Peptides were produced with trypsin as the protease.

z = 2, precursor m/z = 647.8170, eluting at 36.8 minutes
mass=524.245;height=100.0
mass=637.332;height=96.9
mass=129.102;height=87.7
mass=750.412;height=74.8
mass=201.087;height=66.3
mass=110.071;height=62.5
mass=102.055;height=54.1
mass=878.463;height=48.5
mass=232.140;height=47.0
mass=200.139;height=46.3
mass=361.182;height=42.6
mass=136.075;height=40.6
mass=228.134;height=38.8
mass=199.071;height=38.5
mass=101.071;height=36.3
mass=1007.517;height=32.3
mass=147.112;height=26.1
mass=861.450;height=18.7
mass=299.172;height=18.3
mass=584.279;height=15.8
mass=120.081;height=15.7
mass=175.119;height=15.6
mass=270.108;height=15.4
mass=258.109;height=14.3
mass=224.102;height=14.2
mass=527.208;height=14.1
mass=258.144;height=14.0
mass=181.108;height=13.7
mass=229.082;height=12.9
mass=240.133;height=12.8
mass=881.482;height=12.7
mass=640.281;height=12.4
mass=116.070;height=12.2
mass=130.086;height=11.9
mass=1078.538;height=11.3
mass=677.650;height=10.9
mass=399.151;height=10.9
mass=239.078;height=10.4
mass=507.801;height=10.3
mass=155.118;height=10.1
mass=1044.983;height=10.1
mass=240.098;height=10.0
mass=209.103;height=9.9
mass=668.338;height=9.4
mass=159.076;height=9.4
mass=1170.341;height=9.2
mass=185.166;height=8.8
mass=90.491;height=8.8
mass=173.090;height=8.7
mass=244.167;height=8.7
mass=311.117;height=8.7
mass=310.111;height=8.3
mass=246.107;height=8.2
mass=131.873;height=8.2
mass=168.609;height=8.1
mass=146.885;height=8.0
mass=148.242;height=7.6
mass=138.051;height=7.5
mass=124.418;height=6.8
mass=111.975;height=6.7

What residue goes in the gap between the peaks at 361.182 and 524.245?
Gap: 163.063 | Match: tyrosine (Y) | Residue mass: 163.063

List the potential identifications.
ESAEQLLYEGR (prob. 99%)

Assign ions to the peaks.
524.245 = y4 | 637.332 = y5 | 750.412 = y6 | 201.087 = internal-AE | 102.055 = a1 | 878.463 = y7 | 232.140 = y2 | 361.182 = y3 | 136.075 = immonium Y | 199.071 = b2-H2O | 101.071 = immonium Q | 1007.517 = y8 | 861.450 = y7-NH3 | 175.119 = y1 | 270.108 = b3-H2O | 258.109 = internal-EQ | 527.208 = b5-H2O | 1078.538 = y9 | 399.151 = b4-H2O | 240.098 = internal-EQ-H2O | 159.076 = internal-SA | 173.090 = internal-AE-CO

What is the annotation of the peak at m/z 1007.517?
The peak at m/z 1007.517 is y8: the last 8 residues (EQLLYEGR), charge 1+.

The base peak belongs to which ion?
m/z: 524.245 | Ion: y4 | Description: the last 4 residues (YEGR), charge 1+

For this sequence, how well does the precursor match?
Expected m/z 647.8173; deviation -0.5 ppm.

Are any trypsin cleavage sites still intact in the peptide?
There are none.